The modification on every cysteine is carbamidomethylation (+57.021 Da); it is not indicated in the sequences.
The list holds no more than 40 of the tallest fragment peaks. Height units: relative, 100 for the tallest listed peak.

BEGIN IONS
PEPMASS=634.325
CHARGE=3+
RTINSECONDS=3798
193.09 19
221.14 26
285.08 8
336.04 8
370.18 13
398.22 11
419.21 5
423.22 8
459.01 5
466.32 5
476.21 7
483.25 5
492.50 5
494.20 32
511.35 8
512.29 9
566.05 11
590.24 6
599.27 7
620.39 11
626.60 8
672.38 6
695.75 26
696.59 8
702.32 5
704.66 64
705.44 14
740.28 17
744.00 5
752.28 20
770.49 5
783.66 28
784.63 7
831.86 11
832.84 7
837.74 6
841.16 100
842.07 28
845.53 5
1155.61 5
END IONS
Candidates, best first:
1) GYDSAGLAVVADGALHWAK, 0.90
PTMs: none
Chemical formula: C86H129N23O26
Theoretical neutral mass: 1899.9479 Da
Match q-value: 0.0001
Precursor neutral mass: 1899.953 Da
Marked peaks:
193.09: a2
221.14: b2
336.04: b3
423.22: b4
494.20: b5
695.75: y14-H2O²⁺ or y14-NH3²⁺
704.66: y14²⁺
740.28: y15²⁺ or b16-H2O²⁺
783.66: y16²⁺
831.86: y17-H2O²⁺
841.16: y17²⁺

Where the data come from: The specimen is from Cutibacterium granulosum DSM 20700. The digest was prepared with trypsin. The mass spectrometer used was Orbitrap Fusion Lumos, with CID as the fragmentation method. Fragment m/z values are accurate only to about 0.5.